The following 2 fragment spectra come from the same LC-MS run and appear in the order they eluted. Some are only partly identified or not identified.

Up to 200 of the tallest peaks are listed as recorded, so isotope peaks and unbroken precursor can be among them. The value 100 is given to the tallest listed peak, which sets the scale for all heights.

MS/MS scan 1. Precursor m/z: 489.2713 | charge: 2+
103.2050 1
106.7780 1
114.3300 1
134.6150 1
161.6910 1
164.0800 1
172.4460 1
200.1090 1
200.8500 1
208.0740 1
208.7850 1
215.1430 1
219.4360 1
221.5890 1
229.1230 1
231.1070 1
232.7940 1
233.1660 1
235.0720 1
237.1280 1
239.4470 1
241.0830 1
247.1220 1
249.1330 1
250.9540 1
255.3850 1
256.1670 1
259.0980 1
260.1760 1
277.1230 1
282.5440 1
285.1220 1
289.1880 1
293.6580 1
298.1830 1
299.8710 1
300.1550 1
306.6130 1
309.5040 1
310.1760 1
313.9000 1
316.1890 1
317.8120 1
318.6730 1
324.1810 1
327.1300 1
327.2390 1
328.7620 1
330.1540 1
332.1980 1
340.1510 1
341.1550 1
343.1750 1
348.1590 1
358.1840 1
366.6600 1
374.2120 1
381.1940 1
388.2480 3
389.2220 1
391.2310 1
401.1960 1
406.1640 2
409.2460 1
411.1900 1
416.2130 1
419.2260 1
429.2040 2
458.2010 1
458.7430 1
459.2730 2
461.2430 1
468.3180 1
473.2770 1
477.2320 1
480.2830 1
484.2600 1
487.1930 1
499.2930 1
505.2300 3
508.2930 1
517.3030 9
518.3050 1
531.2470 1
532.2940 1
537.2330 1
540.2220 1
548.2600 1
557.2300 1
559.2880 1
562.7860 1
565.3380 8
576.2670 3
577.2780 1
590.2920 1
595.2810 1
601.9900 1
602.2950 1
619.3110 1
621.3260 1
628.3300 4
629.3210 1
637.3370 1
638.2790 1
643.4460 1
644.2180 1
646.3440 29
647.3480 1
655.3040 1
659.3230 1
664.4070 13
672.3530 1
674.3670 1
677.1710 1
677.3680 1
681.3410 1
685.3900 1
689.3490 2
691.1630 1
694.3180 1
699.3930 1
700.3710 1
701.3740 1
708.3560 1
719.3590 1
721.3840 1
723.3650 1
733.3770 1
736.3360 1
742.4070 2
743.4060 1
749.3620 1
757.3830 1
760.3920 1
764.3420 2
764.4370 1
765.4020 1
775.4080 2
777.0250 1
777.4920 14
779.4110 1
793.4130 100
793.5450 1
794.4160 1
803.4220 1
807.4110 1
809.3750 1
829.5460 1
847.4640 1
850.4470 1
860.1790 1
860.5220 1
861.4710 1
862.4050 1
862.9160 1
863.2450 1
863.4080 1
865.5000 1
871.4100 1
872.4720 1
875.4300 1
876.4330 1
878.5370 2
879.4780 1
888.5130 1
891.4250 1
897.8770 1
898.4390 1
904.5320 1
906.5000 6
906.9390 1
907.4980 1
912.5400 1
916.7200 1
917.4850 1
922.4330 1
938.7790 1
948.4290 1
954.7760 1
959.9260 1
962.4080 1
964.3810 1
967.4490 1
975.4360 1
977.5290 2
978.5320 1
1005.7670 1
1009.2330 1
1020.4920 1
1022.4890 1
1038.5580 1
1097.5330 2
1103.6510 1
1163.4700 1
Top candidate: ALFEEVAAK - 99%
Monoisotopic mass: 976.5229 Da
Fragment annotation: 289.1880: y3+ | 517.3030: y5+ | 646.3440: y6+ | 793.4130: y7+ | 906.5000: y8+ | 332.1980: b3+ | 461.2430: b4+ | 590.2920: b5+ | 689.3490: b6+ | 760.3920: b7+ | 499.2930: y5-H2O+ | 628.3300: y6-H2O+ | 629.3210: y6-NH3+ | 775.4080: y7-H2O+ | 300.1550: internal EVA | 406.1640: internal FEE | 429.2040: internal EEVA | 505.2300: internal FEEV | 518.3050: y5+ iso1 | 647.3480: y6+ iso1 | 794.4160: y7+ iso1 | 907.4980: y8+ iso1

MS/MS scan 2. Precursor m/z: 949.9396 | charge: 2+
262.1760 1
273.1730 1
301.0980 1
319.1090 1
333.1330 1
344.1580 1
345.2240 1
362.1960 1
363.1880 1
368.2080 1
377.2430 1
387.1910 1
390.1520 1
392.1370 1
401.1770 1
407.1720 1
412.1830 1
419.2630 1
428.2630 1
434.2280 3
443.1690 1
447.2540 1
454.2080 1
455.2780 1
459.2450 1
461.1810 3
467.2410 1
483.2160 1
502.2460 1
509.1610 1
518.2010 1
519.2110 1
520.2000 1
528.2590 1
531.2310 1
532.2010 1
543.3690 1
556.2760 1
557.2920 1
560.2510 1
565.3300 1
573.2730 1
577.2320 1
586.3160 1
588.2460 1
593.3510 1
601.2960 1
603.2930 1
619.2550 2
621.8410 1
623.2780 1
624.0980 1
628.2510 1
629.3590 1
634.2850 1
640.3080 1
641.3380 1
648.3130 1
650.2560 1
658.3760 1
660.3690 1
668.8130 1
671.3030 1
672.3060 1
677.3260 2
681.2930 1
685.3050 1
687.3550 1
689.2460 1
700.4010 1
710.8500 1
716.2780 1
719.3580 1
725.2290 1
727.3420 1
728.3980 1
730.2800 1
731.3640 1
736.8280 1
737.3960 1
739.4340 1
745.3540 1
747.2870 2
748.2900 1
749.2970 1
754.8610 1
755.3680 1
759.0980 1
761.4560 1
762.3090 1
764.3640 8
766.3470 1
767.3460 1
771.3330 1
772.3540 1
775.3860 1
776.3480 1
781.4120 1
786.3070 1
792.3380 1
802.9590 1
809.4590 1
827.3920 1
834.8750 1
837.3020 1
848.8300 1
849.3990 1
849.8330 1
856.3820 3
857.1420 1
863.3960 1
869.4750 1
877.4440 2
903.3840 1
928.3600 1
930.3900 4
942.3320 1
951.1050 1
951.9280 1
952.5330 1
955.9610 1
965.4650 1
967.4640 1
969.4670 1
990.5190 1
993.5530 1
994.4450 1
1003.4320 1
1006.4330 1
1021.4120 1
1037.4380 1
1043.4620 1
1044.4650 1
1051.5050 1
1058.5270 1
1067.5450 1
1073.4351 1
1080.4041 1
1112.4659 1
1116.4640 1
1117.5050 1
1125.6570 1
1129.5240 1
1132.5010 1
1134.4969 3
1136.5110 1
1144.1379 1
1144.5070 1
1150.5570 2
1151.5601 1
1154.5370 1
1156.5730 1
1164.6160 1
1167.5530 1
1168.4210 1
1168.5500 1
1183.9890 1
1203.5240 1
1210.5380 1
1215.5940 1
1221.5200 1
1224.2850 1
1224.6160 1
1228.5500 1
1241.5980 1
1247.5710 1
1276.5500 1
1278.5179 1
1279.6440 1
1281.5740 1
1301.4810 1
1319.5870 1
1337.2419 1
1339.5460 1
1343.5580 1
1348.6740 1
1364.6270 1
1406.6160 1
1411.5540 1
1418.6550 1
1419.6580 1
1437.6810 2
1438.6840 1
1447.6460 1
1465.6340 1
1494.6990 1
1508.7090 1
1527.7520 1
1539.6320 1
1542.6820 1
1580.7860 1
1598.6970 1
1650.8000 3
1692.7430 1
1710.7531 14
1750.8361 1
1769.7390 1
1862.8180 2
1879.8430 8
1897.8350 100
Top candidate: TSPQAADGQIC[Carbamidomethyl]FFDADR - 60%; none of these - 40%
Fragment annotation: 623.2780: y5+ | 930.3900: y7+ | 1043.4620: y8+ | 1228.5500: y10+ | 1343.5580: y11+ | 1710.7531: y15+ | 556.2760: b6+ | 671.3030: b7+ | 856.3820: b9+ | 969.4670: b10+ | 1276.5500: b12+ | 344.1580: y3-NH3+ | 1210.5380: y10-H2O+ | 1692.7430: y15-H2O+ | 1112.4659: b11-NH3+ | 1406.6160: b13-NH3+ | 672.3060: b7+ iso1 | 1044.4650: y8+ iso1

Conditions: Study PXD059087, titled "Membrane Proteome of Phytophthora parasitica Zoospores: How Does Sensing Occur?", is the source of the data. The biological material was derived from Phytophthora nicotianae. Recorded for this sample: material: zoospore flagella membrane fraction; time: zoospore stage; medium: V8 liquid medium, then 2% water agar for 7 days, zoospores released in water; extract: membrane-enriched (Mem-PER), SDS-PAGE gel band in-gel tryptic digest. The digest was prepared with trypsin. The data come from timsTOF Pro.